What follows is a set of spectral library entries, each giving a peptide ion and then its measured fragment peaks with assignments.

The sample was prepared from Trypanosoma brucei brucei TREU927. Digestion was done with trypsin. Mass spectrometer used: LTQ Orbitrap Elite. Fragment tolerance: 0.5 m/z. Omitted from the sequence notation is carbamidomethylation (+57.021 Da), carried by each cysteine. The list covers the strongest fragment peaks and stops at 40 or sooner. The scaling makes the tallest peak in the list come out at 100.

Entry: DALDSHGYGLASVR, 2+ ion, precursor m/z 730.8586
432.19 ... 16% = y4
480.46 ... 24% = y9^2
523.94 ... 39% = y10^2
559.32 ... 15%
581.45 ... 24% = y11^2
602.27 ... 42% = y6
603.37 ... 13% = y6 iso1
611.31 ... 12% = a6
621.27 ... 15% = b6-H2O
638.00 ... 39% = y12^2
639.21 ... 18%
672.51 ... 29%
673.57 ... 59% = y13^2
674.34 ... 14%
683.10 ... 20%
687.28 ... 12%
696.39 ... 18% = b7
698.55 ... 12%
700.66 ... 16%
704.71 ... 12%
707.08 ... 17%
708.60 ... 17%
709.35 ... 22%
712.21 ... 34%
712.91 ... 53%
713.63 ... 34%
715.76 ... 37%
718.26 ... 13%
719.59 ... 28%
721.67 ... 74% = parent-H2O^2
722.39 ... 43%
765.46 ... 26% = y7
806.39 ... 14%
822.45 ... 100% = y8
823.43 ... 31% = y8 iso1
859.41 ... 15% = b8
959.52 ... 27% = y9
960.56 ... 15% = y9 iso1
1038.23 ... 17%
1046.70 ... 13% = y10
Confidence: confident, 99%